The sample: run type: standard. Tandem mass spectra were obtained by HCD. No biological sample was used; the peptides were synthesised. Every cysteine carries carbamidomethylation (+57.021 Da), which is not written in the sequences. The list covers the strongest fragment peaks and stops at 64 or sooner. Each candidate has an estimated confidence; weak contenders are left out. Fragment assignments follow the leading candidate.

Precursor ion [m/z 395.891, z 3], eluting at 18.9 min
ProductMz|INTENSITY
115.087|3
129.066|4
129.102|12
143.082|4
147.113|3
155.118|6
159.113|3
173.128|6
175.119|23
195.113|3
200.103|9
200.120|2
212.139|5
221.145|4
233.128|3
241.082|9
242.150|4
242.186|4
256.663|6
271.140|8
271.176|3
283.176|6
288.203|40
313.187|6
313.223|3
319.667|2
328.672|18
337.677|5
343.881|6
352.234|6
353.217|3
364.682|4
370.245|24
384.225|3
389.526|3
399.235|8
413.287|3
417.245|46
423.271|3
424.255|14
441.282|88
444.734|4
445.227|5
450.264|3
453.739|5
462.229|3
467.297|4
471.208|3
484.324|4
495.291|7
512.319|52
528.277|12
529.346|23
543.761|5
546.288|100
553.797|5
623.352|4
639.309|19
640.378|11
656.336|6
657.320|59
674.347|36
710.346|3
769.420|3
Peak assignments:
- 546.288: y4
- 441.282: b4
- 657.320: y5-NH3
- 512.319: b5
- 417.245: y3
- 288.203: y2
- 674.347: y5
- 370.245: b3
- 175.119: y1
- 328.672: y5-H2O 2+
- 424.255: b4-NH3
- 528.277: y4-H2O
- 640.378: b6
- 200.103: internal QA
- 399.235: y3-H2O
- 271.140: internal QAA
- 495.291: b5-NH3
- 256.663: b5 2+
- 313.187: internal LQA
- 656.336: y5-H2O
- 352.234: b3-H2O
- 212.139: b4-H2O 2+
- 337.677: y5 2+
- 221.145: b4 2+
- 484.324: a5
- 364.682: y6-NH3 2+
- 242.186: b2
- 242.150: internal LQ
- 143.082: internal AA
- 623.352: b6-NH3
- 353.217: b3-NH3
- 423.271: b4-H2O
- 413.287: a4
- 384.225: internal LQAA
- 115.087: internal AA-CO
- 271.176: y2-NH3
- 769.420: b7
- 200.120: y3-H2O 2+
ID: KLQAAQEELR
Confidence in the match: very strong
Chemical formula: C50H88N16O17 | Calculated mass: 1184.6513 Da | Intensity explained: 81%